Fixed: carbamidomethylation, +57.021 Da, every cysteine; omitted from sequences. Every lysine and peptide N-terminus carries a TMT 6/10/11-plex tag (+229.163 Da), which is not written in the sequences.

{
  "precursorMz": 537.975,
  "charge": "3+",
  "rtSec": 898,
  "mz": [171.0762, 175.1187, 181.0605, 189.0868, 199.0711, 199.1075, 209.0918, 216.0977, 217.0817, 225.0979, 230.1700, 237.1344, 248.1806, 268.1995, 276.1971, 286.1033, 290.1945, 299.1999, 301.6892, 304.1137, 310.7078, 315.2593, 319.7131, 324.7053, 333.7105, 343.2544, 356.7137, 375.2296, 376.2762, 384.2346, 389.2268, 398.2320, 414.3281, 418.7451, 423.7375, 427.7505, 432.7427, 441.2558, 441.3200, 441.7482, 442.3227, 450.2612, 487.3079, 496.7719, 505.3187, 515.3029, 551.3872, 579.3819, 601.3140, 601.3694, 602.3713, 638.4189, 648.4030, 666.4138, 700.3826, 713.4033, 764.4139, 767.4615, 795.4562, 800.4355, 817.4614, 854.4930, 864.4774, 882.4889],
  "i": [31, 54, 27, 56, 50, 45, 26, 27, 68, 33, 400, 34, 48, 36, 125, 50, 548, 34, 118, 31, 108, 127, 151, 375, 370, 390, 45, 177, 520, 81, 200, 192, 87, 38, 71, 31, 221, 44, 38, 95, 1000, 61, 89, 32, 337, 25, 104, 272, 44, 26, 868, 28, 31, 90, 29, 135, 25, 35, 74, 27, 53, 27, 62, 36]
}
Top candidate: IVHSESQPEK, probability 99%
Modifications: only the fixed ones | Elemental formula: C65[13C]8H120N16[15N]2O22 | Theoretical neutral mass: 1610.9034 Da | Precursor neutral mass: 1610.903 Da | Order not shown by the fragments: none
Fragment assignments:
442.3227  b2
602.3713  y3
290.1945  b3++
376.2762  y1
230.1700  whole tag
343.2544  b1
324.7053  b4-H2O++
333.7105  b4++
505.3187  y2
579.3819  b3
432.7427  b6-H2O++
389.2268  b5-H2O++
398.2320  b5++
713.4033  y4-NH3
315.2593  a1
301.6892  y3++
551.3872  a3
441.7482  b6++
666.4138  b4
487.3079  y2-H2O
414.3281  a2
795.4562  b5
217.0817  internal SE
864.4774  b6-H2O
189.0868  internal SE-CO
817.4614  y5
286.1033  internal SES-H2O
199.0711  internal SE-H2O
356.7137  y4-H2O++
882.4889  b6
767.4615  a5
237.1344  internal VH
225.0979  internal HS
496.7719  b7-H2O++
304.1137  internal SES
648.4030  b4-H2O
638.4189  a4
216.0977  internal SQ
854.4930  a6
800.4355  y5-NH3

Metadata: Organism: Rattus norvegicus. Enzyme used for proteolysis: trypsin. MS/MS on Orbitrap Fusion, fragmentation by HCD.